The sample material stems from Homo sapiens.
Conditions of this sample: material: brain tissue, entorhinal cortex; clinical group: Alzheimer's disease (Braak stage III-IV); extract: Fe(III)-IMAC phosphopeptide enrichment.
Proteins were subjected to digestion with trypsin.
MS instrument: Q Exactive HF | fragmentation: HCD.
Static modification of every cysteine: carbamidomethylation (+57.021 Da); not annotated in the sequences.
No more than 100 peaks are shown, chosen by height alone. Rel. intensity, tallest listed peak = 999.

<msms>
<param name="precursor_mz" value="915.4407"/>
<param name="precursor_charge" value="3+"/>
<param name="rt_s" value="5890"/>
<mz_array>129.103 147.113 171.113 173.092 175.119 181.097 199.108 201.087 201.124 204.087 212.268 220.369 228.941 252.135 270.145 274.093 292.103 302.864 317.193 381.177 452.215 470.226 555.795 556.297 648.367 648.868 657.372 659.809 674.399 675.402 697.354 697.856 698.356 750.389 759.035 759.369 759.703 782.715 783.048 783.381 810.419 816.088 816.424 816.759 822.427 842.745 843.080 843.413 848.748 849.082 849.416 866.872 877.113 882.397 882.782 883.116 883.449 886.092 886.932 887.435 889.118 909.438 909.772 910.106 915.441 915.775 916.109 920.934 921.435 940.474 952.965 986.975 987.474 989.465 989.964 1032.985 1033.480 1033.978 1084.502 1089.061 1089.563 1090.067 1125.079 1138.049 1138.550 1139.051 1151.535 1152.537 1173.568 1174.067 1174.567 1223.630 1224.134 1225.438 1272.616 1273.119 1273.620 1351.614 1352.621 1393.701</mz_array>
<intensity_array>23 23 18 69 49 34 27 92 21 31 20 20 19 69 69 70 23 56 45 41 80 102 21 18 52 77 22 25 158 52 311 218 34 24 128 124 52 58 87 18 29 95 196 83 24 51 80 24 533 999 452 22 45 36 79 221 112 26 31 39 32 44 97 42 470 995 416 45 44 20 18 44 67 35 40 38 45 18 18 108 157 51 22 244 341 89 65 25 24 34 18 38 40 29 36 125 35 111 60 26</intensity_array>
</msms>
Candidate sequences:
#1 AEPTAPLSHSASSDPADRLS(ph)PFLAAR [99%]
Explained intensity: 78%; Backbone bonds with an ion: 11 of 25; Protein's organism: Homo sapiens; Precursor neutral mass: 2743.300 Da; Order not shown by the fragments: A1-E2, P3-T4, P6-L7, S10-D14, P15-D17, R18-S20, P21-L23
Assigned peaks:
* 849.082 = y24^3 M+1
* 915.775 = precursor^3 M+1
* 848.748 = y24^3
* 915.441 = precursor^3
* 849.416 = y24^3 M+2
* 916.109 = precursor^3 M+2
* 1138.550 = y21^2 M+1
* 697.354 = y12^2
* 1138.049 = y21^2
* 883.116 = precursor-H3PO4^3 M+1
* 697.856 = y12^2 M+1
* 674.399 = y6
* 1089.563 = y21-H3PO4^2 M+1
* 883.449 = precursor-H3PO4^3 M+2
* 1351.614 = b14
* 1089.061 = y21-H3PO4^2
* 470.226 = b5
* 909.772 = precursor-NH3^3
* 201.087 = b2
* 1139.051 = y21^2 M+2
* 452.215 = b5-H2O
* 882.782 = precursor-H3PO4^3
* 648.868 = y12-H3PO4^2 M+1
* 173.092 = a2
* 270.145 = a3
* 987.474 = b20-H3PO4^2 M+1
* 1352.621 = b14 M+1
* 648.367 = y12-H3PO4^2
* 675.402 = y6 M+1
* 1090.067 = y21-H3PO4^2 M+2
* 175.119 = y1
* 920.934 = y17^2
* 317.193 = y3
* 1033.480 = y19^2 M+1
* 909.438 = precursor-H2O^3
* 986.975 = b20-H3PO4^2
* 921.435 = y17^2 M+1
* 910.106 = precursor-NH3^3 M+1
* 381.177 = b4-H2O
* 989.964 = y18^2 M+1
* 1224.134 = y24-H3PO4^2 M+1
* 1032.985 = y19^2
* 1223.630 = y24-H3PO4^2
* 1272.616 = y24^2
* 989.465 = y18^2
* 698.356 = y12^2 M+2
* 1174.067 = y22^2 M+1
* 1393.701 = y12
* 1173.568 = y22^2
* 657.372 = y6-NH3
* 555.795 = y9^2
* 940.474 = y18-H3PO4^2
* 1033.978 = y19^2 M+2
* 1174.567 = y22^2 M+2
* 556.297 = y9^2 M+1